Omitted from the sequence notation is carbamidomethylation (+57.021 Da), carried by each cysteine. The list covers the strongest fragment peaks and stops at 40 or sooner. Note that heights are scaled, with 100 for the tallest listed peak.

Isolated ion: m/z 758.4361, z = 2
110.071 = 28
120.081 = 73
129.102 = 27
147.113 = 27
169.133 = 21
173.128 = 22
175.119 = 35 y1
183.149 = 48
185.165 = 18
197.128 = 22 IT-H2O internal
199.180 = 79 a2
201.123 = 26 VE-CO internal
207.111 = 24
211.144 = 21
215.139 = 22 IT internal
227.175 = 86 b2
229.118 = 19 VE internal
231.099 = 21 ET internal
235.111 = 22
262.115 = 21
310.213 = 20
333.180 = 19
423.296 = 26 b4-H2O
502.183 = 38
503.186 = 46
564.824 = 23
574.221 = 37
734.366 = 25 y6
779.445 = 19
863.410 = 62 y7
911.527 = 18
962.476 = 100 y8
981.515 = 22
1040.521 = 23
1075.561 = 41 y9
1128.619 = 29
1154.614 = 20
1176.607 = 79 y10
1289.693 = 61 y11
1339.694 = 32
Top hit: IIITIVEEVETTR, probability 99%
Share of listed intensity explained: 50%
Protein match: Plectin (PLEC, A0A3Q1MRS3)
Location: 3452-3464
Measured neutral mass: 1514.858 Da

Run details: Source organism: Bos taurus. Sample details: strain: Holstein; material: rumen epithelium. Proteins were digested with trypsin. Instrument = Q Exactive HF; fragmentation = HCD.